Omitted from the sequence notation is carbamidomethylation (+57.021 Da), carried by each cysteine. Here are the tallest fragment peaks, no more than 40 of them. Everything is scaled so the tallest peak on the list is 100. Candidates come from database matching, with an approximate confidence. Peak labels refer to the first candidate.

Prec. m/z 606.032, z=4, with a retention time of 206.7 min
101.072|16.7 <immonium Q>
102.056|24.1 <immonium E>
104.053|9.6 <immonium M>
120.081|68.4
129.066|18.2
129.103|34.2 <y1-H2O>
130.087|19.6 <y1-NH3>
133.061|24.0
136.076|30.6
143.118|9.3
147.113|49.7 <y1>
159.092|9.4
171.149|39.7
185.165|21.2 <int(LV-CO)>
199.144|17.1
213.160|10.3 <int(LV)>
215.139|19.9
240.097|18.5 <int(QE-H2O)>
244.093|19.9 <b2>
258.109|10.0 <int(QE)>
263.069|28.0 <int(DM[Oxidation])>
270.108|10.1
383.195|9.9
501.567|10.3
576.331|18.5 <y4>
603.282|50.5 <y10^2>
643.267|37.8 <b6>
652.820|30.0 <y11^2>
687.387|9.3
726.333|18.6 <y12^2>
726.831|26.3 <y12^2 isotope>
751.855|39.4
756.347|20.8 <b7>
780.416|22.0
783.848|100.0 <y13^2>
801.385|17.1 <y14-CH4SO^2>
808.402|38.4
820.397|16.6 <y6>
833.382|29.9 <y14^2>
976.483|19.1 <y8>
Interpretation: DQQEAALVDM[Oxidation]VNDGVEDLRCK, almost certain, 99%
Modified residues: oxidation on M10
Chemical formula: C97H161N29O39S2
Intensity explained: 63%
Bonds covered: 11 of 20
Source protein: Glutathione S-transferase P (GSTP1, P09211)
Protein positions: 83-103
Species: Homo sapiens
Measured neutral mass: 2420.099 Da
Residues the ladder does not order: D1-Q2, Q3-A6, N12-D13, G14-V15, E16-D17, L18-C20

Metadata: The specimen is from Homo sapiens. Experimental condition: material: colorectal tissue, microdissected cells (FFPE); clinical group: adenoma. The peptides result from digestion with trypsin. Fragmentation: HCD.